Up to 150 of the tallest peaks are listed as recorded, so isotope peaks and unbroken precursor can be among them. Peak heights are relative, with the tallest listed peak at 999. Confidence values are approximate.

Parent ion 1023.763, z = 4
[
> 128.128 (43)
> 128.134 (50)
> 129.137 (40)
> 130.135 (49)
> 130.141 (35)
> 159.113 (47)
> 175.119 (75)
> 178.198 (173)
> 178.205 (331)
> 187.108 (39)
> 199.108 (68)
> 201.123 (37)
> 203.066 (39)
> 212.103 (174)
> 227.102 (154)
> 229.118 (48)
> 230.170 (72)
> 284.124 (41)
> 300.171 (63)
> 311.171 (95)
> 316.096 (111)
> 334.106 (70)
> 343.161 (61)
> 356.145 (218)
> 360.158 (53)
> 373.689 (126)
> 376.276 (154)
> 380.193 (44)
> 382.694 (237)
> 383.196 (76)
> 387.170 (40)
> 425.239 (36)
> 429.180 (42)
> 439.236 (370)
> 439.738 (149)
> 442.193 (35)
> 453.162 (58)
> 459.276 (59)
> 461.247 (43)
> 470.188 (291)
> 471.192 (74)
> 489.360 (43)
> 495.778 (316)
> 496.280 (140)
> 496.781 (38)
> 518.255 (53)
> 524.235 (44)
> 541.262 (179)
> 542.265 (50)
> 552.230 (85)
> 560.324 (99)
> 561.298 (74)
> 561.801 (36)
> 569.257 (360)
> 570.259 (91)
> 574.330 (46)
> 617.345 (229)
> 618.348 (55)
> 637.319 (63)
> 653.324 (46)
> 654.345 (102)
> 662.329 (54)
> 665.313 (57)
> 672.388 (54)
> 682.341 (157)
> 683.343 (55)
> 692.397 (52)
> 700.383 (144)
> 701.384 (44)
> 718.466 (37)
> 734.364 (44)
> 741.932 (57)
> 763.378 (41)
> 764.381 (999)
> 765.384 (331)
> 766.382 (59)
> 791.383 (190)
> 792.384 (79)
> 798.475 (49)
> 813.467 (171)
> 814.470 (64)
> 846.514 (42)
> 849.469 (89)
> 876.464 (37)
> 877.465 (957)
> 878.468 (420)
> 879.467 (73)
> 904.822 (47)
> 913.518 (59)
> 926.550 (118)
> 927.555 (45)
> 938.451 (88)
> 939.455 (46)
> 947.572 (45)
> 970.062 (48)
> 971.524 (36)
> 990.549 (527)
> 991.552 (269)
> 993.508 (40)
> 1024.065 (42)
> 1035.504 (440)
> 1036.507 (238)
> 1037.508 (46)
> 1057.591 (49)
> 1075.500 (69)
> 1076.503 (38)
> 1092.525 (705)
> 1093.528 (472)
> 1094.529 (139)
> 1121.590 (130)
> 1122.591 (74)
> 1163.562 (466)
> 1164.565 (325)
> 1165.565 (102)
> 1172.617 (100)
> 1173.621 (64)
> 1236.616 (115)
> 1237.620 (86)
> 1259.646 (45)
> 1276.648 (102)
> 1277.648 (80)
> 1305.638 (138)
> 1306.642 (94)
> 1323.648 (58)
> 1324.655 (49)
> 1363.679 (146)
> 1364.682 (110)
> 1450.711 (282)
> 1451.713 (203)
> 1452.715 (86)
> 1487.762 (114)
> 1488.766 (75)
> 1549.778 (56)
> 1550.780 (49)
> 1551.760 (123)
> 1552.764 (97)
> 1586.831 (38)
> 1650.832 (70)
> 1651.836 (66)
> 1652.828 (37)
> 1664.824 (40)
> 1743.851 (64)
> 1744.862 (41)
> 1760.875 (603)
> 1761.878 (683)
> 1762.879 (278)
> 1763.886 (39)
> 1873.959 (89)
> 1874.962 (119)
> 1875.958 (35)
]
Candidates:
- [TMT6plex]-ASATGM[Oxidation]IIMDSVEVPEENVLPNVSSLAGPFGC[Carbamidomethyl]LNTAR, 99%
Modified residues: a TMT 6/10/11-plex tag on the N-terminus, oxidation on M6 and carbamidomethylation on C32; Chemical formula: C172[13C]4H288N45[15N]O59S3; Theoretical neutral mass: 4091.0216 Da; Explained intensity: 80%; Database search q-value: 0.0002; Protein match: Glutaryl-CoA dehydrogenase, mitochondrial (Gcdh, Q60759); Organism: Mus musculus; Neutral mass: 4091.023 Da; Order not fixed by the main ion series: A1-A3, V12-E13, P15-V19, P21-N22, N34-A36
Matched peaks:
tag reporter 128.13
tag reporter 128.13
tag reporter 129.14
tag reporter 130.14
tag reporter 130.14
internal SV-CO 159.11
y1 175.12
internal SV 187.11
internal PE-CO 199.11
internal SL 201.12
internal DS 203.07
internal PN 212.10
internal PE 227.10
internal VE 229.12
whole tag 230.17
internal PNV 311.17
internal MDS-H2O 316.10
internal MDS 334.11
internal ENV 343.16
internal PEE 356.15
internal IMD 360.16
internal VEVP 425.24
b3 459.28
y4 461.25
internal PEEN 470.19
internal PEEN isotope 471.19
y9 2+ 518.26
b4 560.32
internal PEENV 569.26
internal PEENV isotope 570.26
y5 574.33
b5 617.35
b5 isotope 618.35
y13 2+ 682.34
b6-CH4SO 700.38
b6-CH4SO isotope 701.38
y6 734.36
b6 764.38
b6 isotope 765.38
b6 2nd isotope 766.38
y7 791.38
y7 isotope 792.38
b7-CH4SO 813.47
b7-CH4SO isotope 814.47
a7 849.47
b7 877.47
b7 isotope 878.47
b7 2nd isotope 879.47
b8-CH4SO 926.55
b8-CH4SO isotope 927.56
y8 938.45
y8 isotope 939.46
b8 990.55
b8 isotope 991.55
y9 1035.50
y9 isotope 1036.51
y9 2nd isotope 1037.51
b9-CH4SO 1057.59
y10-NH3 1075.50
y10-NH3 isotope 1076.50
y10 1092.53
y10 isotope 1093.53
y10 2nd isotope 1094.53
b9 1121.59
b9 isotope 1122.59
y11 1163.56
y11 isotope 1164.57
y11 2nd isotope 1165.57
b10-CH4SO 1172.62
b10-CH4SO isotope 1173.62
b10 1236.62
b10 isotope 1237.62
b11-CH4SO 1259.65
y12 1276.65
y12 isotope 1277.65
b11-H2O 1305.64
b11-H2O isotope 1306.64
b11 1323.65
b11 isotope 1324.66
y13 1363.68
precursor 3+ 1364.68
y14 1450.71
y14 isotope 1451.71
y14 2nd isotope 1452.72
b13-CH4SO 1487.76
b13-CH4SO isotope 1488.77
y15 1549.78
y15 isotope 1550.78
b13 1551.76
b13 isotope 1552.76
b14-CH4SO 1586.83
b14 1650.83
b14 isotope 1651.84
b14 2nd isotope 1652.83
y31 2+ 1664.82
y17-NH3 1743.85
y17-NH3 isotope 1744.86
y17 1760.88
y17 isotope 1761.88
y17 2nd isotope 1762.88
y17 3rd isotope 1763.89
y18 1873.96
y18 isotope 1874.96
y18 2nd isotope 1875.96

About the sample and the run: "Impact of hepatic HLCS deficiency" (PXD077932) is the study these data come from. The sample under study is from Mus musculus. Conditions of this sample: run type: fraction series; material: liver; genotype: Hlcs floxed; time: 24 h fasted; tmt mix: eGFP-injected control and iCre-injected Hlcs liver knockout; fraction: 5. The proteins underwent trypsin digestion. The mass spectrometer used was Orbitrap Fusion Lumos, with HCD as the fragmentation method.